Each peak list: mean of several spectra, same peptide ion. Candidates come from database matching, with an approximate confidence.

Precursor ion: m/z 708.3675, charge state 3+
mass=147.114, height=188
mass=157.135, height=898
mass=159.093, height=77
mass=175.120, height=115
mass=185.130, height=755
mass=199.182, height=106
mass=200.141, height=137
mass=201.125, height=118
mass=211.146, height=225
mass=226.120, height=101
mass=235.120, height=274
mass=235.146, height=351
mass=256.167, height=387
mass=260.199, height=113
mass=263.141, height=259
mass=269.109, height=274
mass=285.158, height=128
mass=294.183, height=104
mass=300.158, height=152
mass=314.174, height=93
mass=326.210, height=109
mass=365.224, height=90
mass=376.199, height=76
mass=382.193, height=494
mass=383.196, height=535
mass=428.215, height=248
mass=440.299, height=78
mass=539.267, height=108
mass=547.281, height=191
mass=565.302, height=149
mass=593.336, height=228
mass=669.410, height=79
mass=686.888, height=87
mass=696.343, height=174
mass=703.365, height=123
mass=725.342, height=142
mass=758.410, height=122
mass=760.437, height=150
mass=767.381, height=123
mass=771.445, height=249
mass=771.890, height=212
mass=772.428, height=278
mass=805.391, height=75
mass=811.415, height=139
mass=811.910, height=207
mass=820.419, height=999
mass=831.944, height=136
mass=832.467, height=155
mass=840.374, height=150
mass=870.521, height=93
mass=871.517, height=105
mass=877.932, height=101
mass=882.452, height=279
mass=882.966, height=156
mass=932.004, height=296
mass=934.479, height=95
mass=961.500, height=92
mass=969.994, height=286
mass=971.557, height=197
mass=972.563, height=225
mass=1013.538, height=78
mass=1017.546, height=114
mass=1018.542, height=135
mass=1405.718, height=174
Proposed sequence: ALALDPHSSNNDKWNSLLK (0.99)
Bonds covered: 9 of 18 | Protein match: Cellulose synthase operon protein C (bcsC, P37650) | Position in protein: 329-347 | Species: Escherichia coli
Annotation: 147.114 -> y1, 157.135 -> a2, 159.093 -> immonium W, 185.130 -> b2, 201.125 -> internal-SL, 235.120 -> internal-PH, 256.167 -> b3, 260.199 -> y2, 300.158 -> internal-ALD, 703.365 -> y12++, 760.437 -> y6, 771.890 -> y13++, 811.415 -> y14-H2O++, 811.910 -> y14-NH3++, 820.419 -> y14++, 870.521 -> y7-H2O, 871.517 -> y7-NH3, 877.932 -> y15++, 934.479 -> y16++, 969.994 -> y17++, 1405.718 -> y12

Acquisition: Species: Escherichia coli. Precursor fragmentation: HCD.